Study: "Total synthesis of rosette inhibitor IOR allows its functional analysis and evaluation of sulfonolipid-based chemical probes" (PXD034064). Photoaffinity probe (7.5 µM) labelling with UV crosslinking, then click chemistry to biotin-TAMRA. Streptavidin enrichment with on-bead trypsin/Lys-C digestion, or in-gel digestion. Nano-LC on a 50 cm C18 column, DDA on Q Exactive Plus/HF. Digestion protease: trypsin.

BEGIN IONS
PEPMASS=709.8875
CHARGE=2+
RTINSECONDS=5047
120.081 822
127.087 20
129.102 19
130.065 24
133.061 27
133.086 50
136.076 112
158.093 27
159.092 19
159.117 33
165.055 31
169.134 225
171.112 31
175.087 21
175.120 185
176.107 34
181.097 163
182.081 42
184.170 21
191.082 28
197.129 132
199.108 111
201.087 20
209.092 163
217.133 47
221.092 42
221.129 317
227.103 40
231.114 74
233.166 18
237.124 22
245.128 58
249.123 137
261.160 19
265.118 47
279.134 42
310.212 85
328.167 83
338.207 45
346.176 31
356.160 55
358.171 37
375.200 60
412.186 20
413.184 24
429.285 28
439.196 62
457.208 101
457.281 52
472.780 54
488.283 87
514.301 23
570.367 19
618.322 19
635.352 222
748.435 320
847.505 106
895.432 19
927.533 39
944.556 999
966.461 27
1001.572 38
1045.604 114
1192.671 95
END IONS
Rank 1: EPFTPVLFLAER (confidence 99%)
Modified residues: none; Error: -0.1 ppm; Bond coverage: 9 of 11; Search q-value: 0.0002; Protein match: Guanine nucleotide-binding protein-like 1 (PTSG_06596, F2UFF7); Protein's organism: Salpingoeca rosetta
What each peak is: 120.08 imm F, 158.09 y1-NH3, 169.13 int(PV-CO), 175.12 y1, 197.13 int(PV), 199.11 a2, 201.09 int(AE), 209.09 b2-H2O, 217.13 int(PF-CO), 221.13 int(FT-CO), 227.10 b2, 231.11 int(FT-H2O), 233.17 int(LF-CO), 245.13 int(PF), 249.12 int(FT), 261.16 int(LF), 310.21 int(PVL), 346.18 a3, 356.16 b3-H2O, 358.17 y3-NH3, 375.20 y3, 457.21 b4-H2O, 457.28 int(PVLF), 472.78 y8^2+, 488.28 y4, 514.30 y9-H2O^2+, 570.37 int(PVLFL), 618.32 y5-NH3, 635.35 y5, 748.44 y6, 847.51 y7, 927.53 y8-NH3, 944.56 y8, 1045.60 y9, 1192.67 y10